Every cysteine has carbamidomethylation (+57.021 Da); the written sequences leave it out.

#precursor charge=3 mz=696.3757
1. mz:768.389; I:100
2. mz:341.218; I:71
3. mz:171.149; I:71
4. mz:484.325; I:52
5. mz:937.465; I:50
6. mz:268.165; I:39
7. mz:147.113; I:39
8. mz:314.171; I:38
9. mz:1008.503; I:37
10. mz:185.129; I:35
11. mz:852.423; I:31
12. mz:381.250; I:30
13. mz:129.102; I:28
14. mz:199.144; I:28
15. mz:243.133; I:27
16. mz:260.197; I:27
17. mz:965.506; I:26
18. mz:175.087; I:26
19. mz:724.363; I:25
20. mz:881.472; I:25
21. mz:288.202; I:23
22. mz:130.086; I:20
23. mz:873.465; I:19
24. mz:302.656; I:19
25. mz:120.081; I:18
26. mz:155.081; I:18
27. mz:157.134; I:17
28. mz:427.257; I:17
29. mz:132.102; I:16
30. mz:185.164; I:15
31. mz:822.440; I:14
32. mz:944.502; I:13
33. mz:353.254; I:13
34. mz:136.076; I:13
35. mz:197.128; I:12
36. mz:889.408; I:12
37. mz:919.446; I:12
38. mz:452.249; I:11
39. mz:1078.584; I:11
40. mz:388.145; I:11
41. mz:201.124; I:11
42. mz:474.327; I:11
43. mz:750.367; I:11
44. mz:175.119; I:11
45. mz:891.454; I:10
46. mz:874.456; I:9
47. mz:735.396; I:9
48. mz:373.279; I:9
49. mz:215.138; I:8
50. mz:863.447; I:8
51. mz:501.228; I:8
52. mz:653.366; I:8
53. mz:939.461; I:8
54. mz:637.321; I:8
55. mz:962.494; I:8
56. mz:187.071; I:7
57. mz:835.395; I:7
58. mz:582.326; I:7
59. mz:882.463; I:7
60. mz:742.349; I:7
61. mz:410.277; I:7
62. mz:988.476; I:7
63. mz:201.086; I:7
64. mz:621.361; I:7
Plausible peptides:
1) VVPGLLGGSADLAS(+27.99)SNM(+15.99)TLLK (prob. 0.85)
Elemental formula: C90H155N23O31S
Error: +3.5 ppm
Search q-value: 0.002
From protein: transketolase (LOC100837200, I1H1V5)
Protein positions: 448-468
Species: Brachypodium distachyon
Precursor neutral mass: 2086.105 Da
Labelled peaks: 129.102 [y1-18], 130.086 [y1-17], 147.113 [y1], 171.149 [a2], 199.144 [b2], 260.197 [y2], 268.165 [int. PGL], 341.218 [int. GLLG], 373.279 [y3], 381.250 [int. PGLL], 388.145 [int. AS(+27.99)SN], 474.327 [y4], 621.361 [y5], 735.396 [y6], 822.440 [y7], 873.465 [y8-64], 919.446 [y8-18], 937.465 [y8], 944.502 [y9-64], 1008.503 [y9]

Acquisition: The sample analysed here came from Brachypodium distachyon. Peptides were produced with trypsin as the protease. MS2 spectra: HCD, acquired on Q Exactive HF.